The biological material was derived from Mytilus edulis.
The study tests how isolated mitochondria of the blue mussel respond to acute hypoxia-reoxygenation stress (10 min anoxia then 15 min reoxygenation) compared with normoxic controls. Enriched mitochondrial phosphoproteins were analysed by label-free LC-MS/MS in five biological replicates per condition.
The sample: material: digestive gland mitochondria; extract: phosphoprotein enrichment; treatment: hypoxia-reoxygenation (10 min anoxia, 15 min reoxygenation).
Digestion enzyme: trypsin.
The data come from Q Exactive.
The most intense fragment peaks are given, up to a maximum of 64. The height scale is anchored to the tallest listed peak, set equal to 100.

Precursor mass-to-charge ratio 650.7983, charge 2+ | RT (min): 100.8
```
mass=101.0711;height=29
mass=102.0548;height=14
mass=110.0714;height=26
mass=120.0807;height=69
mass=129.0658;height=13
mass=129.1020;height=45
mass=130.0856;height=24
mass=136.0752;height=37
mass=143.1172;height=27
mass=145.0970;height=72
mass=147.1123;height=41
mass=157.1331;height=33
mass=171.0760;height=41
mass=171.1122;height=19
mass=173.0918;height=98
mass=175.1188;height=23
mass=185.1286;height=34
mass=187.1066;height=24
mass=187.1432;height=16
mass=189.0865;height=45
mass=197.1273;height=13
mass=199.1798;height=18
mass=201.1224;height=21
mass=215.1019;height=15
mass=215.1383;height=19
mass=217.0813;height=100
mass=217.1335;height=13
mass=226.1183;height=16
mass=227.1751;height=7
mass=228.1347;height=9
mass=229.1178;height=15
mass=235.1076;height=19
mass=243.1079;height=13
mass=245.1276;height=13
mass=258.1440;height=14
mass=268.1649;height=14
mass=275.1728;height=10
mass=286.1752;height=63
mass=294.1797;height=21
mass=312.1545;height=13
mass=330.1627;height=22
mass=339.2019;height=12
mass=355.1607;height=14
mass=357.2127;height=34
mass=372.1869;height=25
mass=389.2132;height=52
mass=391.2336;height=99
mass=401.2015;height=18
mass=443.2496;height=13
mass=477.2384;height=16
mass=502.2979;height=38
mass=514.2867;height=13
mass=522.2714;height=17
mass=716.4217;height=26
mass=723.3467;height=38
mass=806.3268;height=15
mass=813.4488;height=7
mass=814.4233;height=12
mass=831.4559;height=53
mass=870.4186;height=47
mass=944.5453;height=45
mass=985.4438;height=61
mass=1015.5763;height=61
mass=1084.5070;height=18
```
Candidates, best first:
1. TDVDFSNMPFK - firm
PTMs: none
Chemical formula: C58H85N13O19S
Theoretical neutral mass: 1299.5805 Da
Error: +1.2 ppm
Matched intensity: 33%
Source protein: MTTP (MEDL_52423, A0A8S3U2B6)
Position in protein: 519-529
Organism: Mytilus edulis
Neutral mass: 1299.582 Da
Explained peaks: Imm-F (120.0807); y1-H2O (129.1020); y1-NH3 (130.0856); y1 (147.1123); a2 (189.0865); b2 (217.0813); y2 (294.1797); y3 (391.2336); y4 (522.2714); y6 (723.3467); y7 (870.4186); y8 (985.4438); y9 (1084.5070)
Likely co-fragmented peptide: TAIAIDTIINQK [z=2] - b2 (173.0918); y2 (275.1728); b3 (286.1752); b4 (357.2127); y3 (389.2132); y4 (502.2979); y7 (831.4559); y9 (1015.5763)